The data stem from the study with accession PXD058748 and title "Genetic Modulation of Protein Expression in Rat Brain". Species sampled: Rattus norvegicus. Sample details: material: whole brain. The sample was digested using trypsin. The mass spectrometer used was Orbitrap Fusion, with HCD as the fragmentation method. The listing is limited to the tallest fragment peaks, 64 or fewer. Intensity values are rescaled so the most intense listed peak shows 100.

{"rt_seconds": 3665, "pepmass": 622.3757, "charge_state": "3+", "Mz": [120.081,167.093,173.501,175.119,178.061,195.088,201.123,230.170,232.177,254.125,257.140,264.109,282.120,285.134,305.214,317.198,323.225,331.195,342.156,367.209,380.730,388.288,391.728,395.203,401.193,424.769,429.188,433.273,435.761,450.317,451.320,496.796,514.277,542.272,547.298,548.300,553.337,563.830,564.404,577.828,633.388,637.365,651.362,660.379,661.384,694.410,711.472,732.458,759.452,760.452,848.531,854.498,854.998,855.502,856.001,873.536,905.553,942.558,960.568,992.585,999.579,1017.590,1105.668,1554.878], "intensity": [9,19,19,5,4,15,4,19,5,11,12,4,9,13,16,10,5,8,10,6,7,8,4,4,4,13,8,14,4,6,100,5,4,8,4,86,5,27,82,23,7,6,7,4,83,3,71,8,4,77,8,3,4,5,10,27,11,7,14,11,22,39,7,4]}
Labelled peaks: 451.32 = y1 | 548.30 = b2 | 661.38 = b3 | 564.40 = y2 | 760.45 = b4 | 711.47 = y3 | 1017.59 = b7 | 873.54 = b5 | 577.83 = b8²⁺ | 999.58 = b7-H2O | 167.09 = int GH-CO | 305.21 = cleaved tag | 195.09 = int GH | 960.57 = b6 | 433.27 = b1 | 424.77 = y4²⁺ | 285.13 = int HF | 257.14 = int HF-CO | 905.55 = y5 | 992.59 = y6 | 342.16 = int GHF | 282.12 = int SGH | 120.08 = F immonium | 848.53 = y4 | 732.46 = a4 | 429.19 = int SGHF | 1105.67 = y7 | 942.56 = b6-H2O | 633.39 = a3 | 651.36 = b9²⁺ | 496.80 = y6²⁺ | 553.34 = y7²⁺ | 201.12 = int LS | 264.11 = int SGH-H2O | 395.20 = int LSGH
What it could be: {"(tmtpro)-QDIVLSGHFIK(tmtpro)": "99%"}
Mods: a TMTpro tag on the N-terminus and a TMTpro tag on K11 | Chemical formula: C74[13C]14H143N17[15N]4O22 | Mass error: -0.8 ppm | Intensity explained: 80% | Bonds covered: 10 of 10 | Protein: Kinesin-like protein KIF1A (Kif1a, F1M4A4) | Protein positions: 536-546 | Taxon: Rattus norvegicus | Observed mass: 1864.105 Da | Residues the ladder does not order: none